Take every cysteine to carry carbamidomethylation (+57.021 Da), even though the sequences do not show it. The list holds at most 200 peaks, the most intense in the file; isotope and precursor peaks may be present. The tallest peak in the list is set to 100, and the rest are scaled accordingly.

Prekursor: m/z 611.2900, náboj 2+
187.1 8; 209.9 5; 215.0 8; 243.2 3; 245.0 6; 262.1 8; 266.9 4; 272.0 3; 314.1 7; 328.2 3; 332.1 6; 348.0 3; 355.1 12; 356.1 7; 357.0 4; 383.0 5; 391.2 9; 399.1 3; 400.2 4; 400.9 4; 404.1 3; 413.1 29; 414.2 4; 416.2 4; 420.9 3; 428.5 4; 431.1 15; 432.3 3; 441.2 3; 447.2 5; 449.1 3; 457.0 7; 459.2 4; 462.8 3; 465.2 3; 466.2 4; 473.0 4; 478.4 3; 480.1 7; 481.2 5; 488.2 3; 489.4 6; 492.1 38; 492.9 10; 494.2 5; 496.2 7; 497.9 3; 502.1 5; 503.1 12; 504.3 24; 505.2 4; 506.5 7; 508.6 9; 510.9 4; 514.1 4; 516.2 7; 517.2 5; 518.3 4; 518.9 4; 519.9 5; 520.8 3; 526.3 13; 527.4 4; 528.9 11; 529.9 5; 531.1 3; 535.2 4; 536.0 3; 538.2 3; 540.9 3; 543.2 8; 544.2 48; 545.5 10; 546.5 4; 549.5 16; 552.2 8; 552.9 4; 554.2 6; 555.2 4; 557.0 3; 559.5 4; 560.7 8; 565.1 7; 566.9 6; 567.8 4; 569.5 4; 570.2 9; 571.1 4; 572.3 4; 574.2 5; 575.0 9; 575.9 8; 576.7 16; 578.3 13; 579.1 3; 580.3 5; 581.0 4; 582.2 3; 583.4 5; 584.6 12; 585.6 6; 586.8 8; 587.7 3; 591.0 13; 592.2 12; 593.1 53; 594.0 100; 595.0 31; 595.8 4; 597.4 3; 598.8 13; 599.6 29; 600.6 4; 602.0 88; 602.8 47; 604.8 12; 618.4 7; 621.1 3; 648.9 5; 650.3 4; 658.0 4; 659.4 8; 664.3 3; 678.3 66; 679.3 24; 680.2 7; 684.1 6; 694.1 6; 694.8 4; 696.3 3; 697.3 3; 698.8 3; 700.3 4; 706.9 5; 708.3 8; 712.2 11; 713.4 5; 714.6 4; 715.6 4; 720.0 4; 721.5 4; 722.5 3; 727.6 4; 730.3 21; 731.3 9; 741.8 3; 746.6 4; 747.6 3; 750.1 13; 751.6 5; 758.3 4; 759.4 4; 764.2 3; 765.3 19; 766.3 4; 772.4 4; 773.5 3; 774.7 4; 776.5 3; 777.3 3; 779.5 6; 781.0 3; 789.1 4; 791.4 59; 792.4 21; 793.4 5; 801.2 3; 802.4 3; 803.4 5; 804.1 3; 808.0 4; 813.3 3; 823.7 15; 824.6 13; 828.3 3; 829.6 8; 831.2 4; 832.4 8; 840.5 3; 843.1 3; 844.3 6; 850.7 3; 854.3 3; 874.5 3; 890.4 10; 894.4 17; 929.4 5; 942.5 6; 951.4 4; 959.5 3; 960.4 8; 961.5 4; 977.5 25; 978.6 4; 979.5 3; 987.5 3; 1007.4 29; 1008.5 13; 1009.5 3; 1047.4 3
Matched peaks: 262.1 is y2 +SR | 391.2 is y3 +E | 492.1 is y4 +T | 678.3 is y5 +W | 791.4 is y6 +L | 890.4 is y7 +V | 977.5 is y8 +S | 332.1 is b3 +DES | 431.1 is b4 +V | 544.2 is b5 +L | 730.3 is b6 +W | 960.4 is b8 +TE | 1047.4 is b9 +S | 959.5 is y8-H2O | 314.1 is b3-H2O | 413.1 is b4-H2O | 526.3 is b5-H2O | 813.3 is b7-H2O | 602.0 is precursor-H2O 2+ | 414.2 is b4-H2O iso1 | 432.3 is b4 iso1 | 527.4 is b5-H2O iso1 | 679.3 is y5 iso1 | 731.3 is b6 iso1 | 792.4 is y6 iso1 | 961.5 is b8 iso1 | 978.6 is y8 iso1
Interpretation: DESVLWTESR
Assignment confidence: 99%
PTMs: none; Chemical formula: C52H80N14O20; Calculated monoisotopic mass: 1220.5673 Da; Precursor mass error: -1.5 ppm; Backbone bonds with an ion: 8 of 9; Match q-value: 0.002; Neutral mass: 1220.565 Da; Specificity: one end was not made by the enzyme; Residues whose order the peaks leave open: D1-E2

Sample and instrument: The protein sample was treated with trypsin for digestion. The peptide ions were fragmented by CID. The fragment scans are low resolution (about ±0.5 m/z).